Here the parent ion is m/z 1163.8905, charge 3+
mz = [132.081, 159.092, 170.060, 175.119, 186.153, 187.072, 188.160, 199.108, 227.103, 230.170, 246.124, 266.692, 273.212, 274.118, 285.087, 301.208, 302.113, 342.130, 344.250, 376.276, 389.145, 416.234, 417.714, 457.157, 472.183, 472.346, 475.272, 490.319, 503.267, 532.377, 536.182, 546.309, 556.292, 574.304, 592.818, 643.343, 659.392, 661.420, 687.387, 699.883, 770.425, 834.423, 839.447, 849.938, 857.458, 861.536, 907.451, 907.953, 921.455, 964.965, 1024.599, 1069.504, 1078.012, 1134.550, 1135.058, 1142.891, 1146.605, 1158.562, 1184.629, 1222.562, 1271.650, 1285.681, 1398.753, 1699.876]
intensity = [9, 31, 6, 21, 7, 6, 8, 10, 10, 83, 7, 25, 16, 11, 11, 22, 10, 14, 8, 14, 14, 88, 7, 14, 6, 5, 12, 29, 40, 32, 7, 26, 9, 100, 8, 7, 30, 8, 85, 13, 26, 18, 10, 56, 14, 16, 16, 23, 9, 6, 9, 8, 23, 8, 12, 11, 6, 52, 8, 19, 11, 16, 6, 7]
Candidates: {"(tmt)-ADSAIM(ox)SWDIPEDDGGGEITC(cam)YSIEK(tmt)R": 0.99}
Molecular formula: C143[13C]8H235N35[15N]2O53S2; Theoretical neutral mass: 3488.6481 Da; Mass error: +0.4 ppm; Matched intensity: 89%; Backbone bonds with an ion: 20 of 26; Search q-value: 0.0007; From protein: Titin (Ttn, A2ASS6); Residues: 29460-29486; Protein's organism: Mus musculus
Interpreted peaks:
- 159.092: W immonium
- 175.119: y1
- 187.072: internal GE
- 199.108: internal PE-CO
- 227.103: internal PE
- 230.170: cleaved tag
- 246.124: internal SW-CO
- 266.692: y2(2+)
- 273.212: a1
- 274.118: internal SW
- 301.208: b1
- 302.113: internal WD
- 342.130: internal PED
- 389.145: internal SWD
- 416.234: b2
- 457.157: internal PEDD
- 475.272: a3
- 503.267: b3
- 532.377: y2
- 536.182: internal M(ox)SWD
- 546.309: a4
- 556.292: b4-H2O
- 574.304: b4
- 592.818: y7(2+)
- 643.343: y8(2+)
- 659.392: a5
- 661.420: y3
- 687.387: b5
- 699.883: y9(2+)
- 770.425: b6-CH4SO
- 834.423: b6
- 849.938: y13(2+)
- 857.458: b7-CH4SO
- 861.536: y5
- 907.451: y14(2+)
- 907.953: y14(2+)+i
- 921.455: b7
- 964.965: y15(2+)
- 1024.599: y6
- 1069.504: y17-NH3(2+)
- 1078.012: y17(2+)
- 1134.550: y18(2+)
- 1135.058: y18(2+)+i
- 1158.562: b9-CH4SO
- 1184.629: y7
- 1222.562: b9
- 1271.650: b10-CH4SO
- 1285.681: y8
- 1398.753: y9

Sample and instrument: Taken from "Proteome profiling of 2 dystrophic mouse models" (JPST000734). The biological source of the sample is Mus musculus. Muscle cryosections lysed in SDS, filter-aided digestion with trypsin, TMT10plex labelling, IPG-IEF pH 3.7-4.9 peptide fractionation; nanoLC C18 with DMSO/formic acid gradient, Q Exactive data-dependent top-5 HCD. Experimental condition: strain: C57BL/6 background; material: tibialis anterior muscle; health: mixed: healthy and Duchenne muscular dystrophy models; multiplexed genotypes: wild type, mdx, mdx52 (3 mice each); fraction: IEF fraction 07. Peptides were produced with trypsin as the protease. Precursors were fragmented using HCD; instrument: Q Exactive.